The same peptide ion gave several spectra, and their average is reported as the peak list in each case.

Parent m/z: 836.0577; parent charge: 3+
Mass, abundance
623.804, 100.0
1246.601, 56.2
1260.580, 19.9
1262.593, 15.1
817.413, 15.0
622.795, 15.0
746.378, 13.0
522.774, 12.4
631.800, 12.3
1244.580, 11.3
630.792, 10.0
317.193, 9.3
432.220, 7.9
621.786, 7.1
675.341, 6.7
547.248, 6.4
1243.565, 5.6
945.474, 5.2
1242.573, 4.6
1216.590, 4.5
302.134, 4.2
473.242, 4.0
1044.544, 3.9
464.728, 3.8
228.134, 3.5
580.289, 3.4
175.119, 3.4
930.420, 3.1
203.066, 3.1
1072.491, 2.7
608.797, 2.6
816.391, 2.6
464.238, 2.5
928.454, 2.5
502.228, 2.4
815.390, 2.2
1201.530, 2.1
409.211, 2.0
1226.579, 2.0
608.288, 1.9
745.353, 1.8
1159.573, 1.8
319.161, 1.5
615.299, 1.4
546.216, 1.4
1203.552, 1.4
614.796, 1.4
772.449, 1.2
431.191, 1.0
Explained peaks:
- 175.12: y1 +R
- 317.19: y3 +AA
- 432.22: y4 +D
- 547.25: y5 +D
- 675.34: y6 +K
- 746.38: y7 +A
- 817.41: y8 +A
- 409.21: y8^2
- 945.47: y9 +Q
- 473.24: y9^2
- 1044.54: y10 +V
- 522.77: y10^2
- 1159.57: y11 +D
- 580.29: y11^2
- 1246.60: y12 +S
- 623.80: y12^2
- 928.45: y9-NH3
- 464.24: y9-H2O^2
- 464.73: y9-NH3^2
- 614.80: y12-H2O^2
- 203.07: int. SD
- 228.13: int. VQ
- 302.13: int. SDV
- 615.30: y12-H2O^2 13C
Possible identities:
1. DQLSNDVNAM[Oxidation]RSDVQAAKDDAAR - very strong
Calculated monoisotopic mass: 2505.1514 Da; Bond coverage: 11 of 22; Protein match: Major outer membrane lipoprotein Lpp (lpp, P69776); Residues: 42-64; Protein's organism: Escherichia coli; Stretches of unproven order: D1-R11

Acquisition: Sample origin: Escherichia coli. Dissociation method: HCD.